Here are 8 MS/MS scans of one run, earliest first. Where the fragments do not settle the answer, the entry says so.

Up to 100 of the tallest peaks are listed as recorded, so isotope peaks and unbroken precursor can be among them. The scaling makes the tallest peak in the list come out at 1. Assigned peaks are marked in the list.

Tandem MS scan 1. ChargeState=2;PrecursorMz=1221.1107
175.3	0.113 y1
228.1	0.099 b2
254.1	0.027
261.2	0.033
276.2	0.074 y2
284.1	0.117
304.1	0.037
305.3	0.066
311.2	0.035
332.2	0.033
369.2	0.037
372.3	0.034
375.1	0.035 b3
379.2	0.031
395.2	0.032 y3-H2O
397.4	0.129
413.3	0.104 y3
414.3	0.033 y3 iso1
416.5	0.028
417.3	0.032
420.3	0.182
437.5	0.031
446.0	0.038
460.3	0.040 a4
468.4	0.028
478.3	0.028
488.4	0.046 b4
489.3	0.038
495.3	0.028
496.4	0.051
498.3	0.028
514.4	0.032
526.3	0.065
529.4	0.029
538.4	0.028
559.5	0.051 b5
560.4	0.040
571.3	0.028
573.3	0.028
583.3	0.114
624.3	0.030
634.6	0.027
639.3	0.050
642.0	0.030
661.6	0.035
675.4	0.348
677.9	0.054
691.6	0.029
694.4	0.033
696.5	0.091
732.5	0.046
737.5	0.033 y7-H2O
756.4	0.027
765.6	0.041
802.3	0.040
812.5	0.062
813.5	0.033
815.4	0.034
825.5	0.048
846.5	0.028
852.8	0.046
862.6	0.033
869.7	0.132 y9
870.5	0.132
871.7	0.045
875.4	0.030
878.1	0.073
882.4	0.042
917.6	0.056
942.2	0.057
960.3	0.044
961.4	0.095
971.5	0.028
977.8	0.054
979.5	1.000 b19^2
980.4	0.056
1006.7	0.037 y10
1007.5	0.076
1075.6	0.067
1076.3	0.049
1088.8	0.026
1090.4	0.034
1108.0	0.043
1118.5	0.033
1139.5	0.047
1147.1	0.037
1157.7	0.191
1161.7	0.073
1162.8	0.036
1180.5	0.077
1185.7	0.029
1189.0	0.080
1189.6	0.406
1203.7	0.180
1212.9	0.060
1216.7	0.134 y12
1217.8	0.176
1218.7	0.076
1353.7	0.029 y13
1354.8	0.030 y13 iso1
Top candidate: VQM(+15.99)LAQ(+0.98)AAEEHPLHGGTGIAHTR - 35%

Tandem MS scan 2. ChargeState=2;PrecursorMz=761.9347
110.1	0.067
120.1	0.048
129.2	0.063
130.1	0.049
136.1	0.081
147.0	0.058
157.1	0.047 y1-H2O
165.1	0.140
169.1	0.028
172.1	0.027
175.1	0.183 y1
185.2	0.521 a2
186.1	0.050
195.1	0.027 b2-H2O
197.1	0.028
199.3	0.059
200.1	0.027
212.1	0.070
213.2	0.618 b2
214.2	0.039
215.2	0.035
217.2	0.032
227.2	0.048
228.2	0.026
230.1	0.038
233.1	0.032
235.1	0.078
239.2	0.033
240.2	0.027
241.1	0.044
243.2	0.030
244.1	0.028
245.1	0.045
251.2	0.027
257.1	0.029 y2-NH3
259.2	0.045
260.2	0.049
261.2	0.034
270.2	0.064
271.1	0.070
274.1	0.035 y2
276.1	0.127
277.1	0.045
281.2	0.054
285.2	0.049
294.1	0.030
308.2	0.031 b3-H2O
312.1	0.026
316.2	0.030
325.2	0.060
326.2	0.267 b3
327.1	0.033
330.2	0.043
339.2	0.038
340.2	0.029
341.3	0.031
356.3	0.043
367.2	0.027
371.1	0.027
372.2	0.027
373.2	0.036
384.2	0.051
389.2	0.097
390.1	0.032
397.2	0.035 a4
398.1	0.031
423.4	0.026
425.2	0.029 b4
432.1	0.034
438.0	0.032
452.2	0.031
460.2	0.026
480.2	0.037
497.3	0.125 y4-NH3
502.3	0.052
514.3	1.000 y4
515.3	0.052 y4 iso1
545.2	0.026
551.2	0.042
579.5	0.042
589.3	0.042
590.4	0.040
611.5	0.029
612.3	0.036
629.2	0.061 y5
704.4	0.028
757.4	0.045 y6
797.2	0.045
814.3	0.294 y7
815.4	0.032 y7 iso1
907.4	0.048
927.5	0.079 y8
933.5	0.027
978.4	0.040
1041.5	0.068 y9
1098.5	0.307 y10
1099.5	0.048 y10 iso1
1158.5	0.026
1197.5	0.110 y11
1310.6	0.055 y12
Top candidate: VILVGNLGQDPE(+14.02)VR - 85%
Modified residues: methylation on E12

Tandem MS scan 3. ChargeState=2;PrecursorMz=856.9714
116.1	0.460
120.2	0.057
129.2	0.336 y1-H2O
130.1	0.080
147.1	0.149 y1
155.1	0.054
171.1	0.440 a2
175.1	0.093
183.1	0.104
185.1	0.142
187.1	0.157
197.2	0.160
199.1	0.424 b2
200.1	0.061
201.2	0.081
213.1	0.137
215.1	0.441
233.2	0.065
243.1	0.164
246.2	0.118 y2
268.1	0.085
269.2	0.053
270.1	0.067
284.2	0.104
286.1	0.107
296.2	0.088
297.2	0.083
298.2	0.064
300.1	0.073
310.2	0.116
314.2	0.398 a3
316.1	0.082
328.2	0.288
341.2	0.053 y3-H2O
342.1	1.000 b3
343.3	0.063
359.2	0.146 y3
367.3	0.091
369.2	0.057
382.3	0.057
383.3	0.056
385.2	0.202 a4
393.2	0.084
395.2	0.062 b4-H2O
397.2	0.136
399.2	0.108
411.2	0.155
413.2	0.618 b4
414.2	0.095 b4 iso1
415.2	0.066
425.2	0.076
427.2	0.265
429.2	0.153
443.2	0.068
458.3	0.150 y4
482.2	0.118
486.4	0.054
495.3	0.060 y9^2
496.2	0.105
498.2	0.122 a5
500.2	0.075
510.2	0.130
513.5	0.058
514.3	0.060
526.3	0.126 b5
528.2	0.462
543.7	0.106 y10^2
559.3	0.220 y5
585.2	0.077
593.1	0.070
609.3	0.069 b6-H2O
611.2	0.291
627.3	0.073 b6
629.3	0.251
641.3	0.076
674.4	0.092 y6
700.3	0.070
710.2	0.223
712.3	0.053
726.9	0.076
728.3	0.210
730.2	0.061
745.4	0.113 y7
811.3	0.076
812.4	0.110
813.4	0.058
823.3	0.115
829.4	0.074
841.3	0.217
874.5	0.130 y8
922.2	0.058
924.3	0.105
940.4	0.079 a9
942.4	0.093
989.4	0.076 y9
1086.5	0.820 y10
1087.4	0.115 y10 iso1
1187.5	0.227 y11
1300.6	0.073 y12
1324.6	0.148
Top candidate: VVE(+14.02)ALTPDEADTVLVK - 80%

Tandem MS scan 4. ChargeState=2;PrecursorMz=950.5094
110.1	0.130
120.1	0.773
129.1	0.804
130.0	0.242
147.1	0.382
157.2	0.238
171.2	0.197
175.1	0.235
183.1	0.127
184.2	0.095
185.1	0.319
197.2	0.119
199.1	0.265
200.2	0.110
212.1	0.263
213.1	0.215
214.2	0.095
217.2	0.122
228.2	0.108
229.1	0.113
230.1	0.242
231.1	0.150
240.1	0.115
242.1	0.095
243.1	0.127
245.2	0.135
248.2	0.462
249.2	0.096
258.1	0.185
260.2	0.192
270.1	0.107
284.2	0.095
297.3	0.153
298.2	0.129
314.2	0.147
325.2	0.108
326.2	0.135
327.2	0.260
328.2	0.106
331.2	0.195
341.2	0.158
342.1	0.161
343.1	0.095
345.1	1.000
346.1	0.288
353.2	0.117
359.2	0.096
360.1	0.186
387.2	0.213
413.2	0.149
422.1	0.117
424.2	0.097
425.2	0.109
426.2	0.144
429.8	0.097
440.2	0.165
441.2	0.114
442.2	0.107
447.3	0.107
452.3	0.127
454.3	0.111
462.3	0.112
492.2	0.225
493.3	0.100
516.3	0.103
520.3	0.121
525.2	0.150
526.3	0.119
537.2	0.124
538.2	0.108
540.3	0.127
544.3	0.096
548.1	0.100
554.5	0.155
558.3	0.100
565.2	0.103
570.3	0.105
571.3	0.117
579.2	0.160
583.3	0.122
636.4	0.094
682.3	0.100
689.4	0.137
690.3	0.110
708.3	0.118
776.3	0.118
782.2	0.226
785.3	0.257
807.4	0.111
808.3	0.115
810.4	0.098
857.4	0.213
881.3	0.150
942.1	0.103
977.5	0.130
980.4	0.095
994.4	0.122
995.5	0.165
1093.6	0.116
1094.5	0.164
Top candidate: no peptide assigned

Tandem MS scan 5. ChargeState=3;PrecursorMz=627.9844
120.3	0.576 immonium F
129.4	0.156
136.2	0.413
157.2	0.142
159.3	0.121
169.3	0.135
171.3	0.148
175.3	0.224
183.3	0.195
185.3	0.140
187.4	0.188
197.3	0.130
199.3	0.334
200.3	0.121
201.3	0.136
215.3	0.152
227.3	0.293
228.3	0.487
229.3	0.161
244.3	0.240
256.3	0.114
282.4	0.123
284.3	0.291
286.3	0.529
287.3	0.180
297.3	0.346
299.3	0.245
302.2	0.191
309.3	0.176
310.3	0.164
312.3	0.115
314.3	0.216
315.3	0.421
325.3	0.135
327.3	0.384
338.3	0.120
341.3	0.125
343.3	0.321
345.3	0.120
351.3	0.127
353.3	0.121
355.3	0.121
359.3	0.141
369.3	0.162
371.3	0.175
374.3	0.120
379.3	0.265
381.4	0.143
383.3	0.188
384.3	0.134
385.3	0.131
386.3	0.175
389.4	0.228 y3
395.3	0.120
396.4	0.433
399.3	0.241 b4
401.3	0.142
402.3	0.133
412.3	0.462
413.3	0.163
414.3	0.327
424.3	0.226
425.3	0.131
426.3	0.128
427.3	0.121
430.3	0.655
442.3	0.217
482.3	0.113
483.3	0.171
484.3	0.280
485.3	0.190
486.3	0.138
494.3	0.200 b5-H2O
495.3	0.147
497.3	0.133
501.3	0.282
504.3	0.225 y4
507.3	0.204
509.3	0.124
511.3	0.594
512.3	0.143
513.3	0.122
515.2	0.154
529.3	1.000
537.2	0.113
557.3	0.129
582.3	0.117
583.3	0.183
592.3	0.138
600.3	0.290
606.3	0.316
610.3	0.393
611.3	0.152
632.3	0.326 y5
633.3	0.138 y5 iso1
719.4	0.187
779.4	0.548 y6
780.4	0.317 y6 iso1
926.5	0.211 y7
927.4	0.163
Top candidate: GDIIIDGGNTFFQDTIR - 90%
Modified residues: none

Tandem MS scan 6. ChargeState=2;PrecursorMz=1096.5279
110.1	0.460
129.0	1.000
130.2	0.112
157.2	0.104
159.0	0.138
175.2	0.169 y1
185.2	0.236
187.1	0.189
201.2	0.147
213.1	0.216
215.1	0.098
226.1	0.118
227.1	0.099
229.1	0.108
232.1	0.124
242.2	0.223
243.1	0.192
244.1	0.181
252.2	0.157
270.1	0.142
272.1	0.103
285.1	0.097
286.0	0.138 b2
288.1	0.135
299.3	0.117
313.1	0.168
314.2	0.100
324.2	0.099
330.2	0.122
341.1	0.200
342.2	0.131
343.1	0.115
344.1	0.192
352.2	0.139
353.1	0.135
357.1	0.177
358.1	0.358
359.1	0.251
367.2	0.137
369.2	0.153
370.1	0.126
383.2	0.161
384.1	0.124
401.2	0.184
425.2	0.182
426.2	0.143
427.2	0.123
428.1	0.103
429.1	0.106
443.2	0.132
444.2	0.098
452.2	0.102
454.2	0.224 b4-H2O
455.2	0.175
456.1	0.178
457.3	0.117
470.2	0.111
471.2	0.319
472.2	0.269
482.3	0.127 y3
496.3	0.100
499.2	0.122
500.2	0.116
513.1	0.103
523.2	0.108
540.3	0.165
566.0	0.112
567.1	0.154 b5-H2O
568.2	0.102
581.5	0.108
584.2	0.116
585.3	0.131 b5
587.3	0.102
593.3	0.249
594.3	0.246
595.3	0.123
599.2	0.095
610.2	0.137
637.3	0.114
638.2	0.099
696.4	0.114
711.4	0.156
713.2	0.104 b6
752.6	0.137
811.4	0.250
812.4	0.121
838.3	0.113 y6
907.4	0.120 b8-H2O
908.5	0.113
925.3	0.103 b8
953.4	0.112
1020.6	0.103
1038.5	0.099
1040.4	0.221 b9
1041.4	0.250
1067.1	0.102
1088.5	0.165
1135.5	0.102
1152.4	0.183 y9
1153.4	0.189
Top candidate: (+26.02)-MQGEIQLVDDKAQEVC(+57.02)FR - 65%

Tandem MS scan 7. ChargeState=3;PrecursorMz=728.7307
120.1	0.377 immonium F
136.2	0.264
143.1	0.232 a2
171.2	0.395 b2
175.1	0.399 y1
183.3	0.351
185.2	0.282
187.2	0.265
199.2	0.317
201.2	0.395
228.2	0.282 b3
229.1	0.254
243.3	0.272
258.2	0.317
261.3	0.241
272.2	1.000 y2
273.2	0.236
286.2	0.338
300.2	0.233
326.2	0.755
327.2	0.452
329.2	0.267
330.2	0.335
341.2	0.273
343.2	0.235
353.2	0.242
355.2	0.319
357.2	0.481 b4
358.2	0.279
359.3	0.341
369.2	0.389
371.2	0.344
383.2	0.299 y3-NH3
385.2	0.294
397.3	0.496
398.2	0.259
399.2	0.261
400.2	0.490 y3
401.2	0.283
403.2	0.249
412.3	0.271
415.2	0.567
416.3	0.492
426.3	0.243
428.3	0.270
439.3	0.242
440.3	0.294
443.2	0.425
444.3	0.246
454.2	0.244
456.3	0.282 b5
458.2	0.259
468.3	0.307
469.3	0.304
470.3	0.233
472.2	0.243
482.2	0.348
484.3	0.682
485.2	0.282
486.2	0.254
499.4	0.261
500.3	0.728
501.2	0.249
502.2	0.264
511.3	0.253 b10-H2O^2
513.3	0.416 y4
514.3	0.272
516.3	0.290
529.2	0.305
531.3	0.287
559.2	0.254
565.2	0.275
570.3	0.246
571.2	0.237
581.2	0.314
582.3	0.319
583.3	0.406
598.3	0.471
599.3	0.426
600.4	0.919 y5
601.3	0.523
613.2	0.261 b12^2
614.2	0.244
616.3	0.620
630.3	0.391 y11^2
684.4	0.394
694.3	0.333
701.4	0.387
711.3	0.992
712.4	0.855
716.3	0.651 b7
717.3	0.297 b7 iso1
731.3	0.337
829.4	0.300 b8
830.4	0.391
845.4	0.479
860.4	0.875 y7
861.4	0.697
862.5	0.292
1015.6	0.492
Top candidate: VAGEVFILPLN(+0.98)AVMESLQPR - 75%; else VAGEVFILPLNAVMESLQ(+0.98)PR - 10%

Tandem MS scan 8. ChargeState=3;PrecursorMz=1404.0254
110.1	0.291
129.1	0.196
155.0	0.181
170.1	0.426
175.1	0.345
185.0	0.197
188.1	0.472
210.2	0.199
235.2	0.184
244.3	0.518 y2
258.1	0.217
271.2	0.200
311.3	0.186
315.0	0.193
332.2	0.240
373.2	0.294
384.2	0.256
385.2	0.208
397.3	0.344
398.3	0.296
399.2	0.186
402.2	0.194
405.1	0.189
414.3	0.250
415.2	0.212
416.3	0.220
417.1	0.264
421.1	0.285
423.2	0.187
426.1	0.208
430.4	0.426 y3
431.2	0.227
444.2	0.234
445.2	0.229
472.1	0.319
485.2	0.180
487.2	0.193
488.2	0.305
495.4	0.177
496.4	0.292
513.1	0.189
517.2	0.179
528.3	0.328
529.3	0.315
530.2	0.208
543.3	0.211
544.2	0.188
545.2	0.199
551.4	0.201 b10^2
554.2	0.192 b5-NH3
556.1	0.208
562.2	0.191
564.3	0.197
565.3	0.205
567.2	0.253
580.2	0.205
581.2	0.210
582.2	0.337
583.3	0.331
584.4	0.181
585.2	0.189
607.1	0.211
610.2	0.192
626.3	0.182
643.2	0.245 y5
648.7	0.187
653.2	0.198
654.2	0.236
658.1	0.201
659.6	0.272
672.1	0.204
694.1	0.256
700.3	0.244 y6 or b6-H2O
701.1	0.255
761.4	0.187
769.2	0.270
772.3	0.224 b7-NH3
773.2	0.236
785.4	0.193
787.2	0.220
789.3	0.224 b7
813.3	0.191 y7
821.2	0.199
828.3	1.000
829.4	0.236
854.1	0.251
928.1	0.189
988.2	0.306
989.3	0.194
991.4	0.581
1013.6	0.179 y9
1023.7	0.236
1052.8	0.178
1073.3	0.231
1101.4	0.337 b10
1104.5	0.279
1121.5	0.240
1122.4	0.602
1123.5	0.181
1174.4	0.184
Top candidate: GRVEEFAAQLGSSIVLPC(+57.02)DVAEDASIDAM(+15.99)FAELGNVWPK with an M+2 precursor - 90%
Modified residues: carbamidomethylation on C18 and oxidation on M29

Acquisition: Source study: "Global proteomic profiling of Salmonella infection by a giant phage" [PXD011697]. The sample comes from Salmonella phage SPN3US. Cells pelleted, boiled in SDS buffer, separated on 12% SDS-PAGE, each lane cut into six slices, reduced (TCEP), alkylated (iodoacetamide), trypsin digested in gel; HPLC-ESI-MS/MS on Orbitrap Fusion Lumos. Sample conditions: material: cells; medium: M9CA medium with glucose. The digest was prepared with trypsin. Recorded on Orbitrap Fusion Lumos. The fragment scans are low resolution (about ±0.5 m/z).